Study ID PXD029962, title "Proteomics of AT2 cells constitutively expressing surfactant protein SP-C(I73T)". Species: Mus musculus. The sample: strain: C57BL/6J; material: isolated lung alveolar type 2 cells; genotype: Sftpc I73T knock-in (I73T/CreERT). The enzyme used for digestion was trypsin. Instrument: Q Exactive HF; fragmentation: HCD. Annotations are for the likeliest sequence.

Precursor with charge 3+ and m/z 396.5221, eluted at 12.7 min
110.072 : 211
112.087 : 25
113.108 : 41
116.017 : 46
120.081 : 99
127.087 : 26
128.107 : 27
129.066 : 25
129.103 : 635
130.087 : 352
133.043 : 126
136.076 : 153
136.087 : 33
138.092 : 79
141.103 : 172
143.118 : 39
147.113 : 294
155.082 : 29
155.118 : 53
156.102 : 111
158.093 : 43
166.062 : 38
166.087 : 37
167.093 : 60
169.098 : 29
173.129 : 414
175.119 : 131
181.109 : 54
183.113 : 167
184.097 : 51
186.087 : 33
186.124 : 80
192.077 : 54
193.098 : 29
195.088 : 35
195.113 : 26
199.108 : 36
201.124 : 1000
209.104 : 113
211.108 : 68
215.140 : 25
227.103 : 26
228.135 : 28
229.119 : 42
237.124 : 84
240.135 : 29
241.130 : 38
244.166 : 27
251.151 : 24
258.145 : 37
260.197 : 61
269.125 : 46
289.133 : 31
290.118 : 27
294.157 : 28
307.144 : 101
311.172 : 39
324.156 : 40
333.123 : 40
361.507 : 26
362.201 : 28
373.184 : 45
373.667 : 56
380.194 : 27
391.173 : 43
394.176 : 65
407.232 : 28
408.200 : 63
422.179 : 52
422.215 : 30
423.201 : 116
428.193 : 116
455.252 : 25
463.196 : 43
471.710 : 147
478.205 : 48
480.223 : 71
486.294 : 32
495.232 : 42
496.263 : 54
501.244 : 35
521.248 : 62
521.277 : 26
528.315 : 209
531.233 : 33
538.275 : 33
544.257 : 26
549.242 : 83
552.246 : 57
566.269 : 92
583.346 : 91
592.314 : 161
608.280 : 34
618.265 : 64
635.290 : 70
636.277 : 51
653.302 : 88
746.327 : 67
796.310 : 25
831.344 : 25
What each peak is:
mz,ion
147.113,y(1) +K
307.144,y(2) +C(cam)
394.176,y(3) +S
552.246,y(5) +SA
746.327,y(6) +H(cam)
373.667,y(6)^2+
423.201,y(7)^2+ +V
480.223,y(8)^2+ +N
229.119,b(2) +DL
129.103,y(1)-H2O
130.087,y(1)-NH3
289.133,y(2)-H2O
290.118,y(2)-NH3
471.710,y(8)-NH3^2+
211.108,b(2)-H2O
201.124,a(2)
408.200,NVH(cam) internal
495.232,NVH(cam)S internal
110.072,imm(H)
133.043,imm(C(cam))
Leading candidate: DLNVH(cam)SASC(cam)K
Probability correct: 90%
Also possible: none close
PTMs: carbamidomethylation on H5 and carbamidomethylation on C9
Formula: C47H78N16O18S
Intensity explained: 43%
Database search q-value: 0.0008
Protein: Chitinase-like protein 4 (Chil4, Q91Z98)
Residues: 386-395
Protein's organism: Mus musculus
Precursor neutral mass: 1186.544 Da
Residues the ladder does not order: D1-L2, S6-A7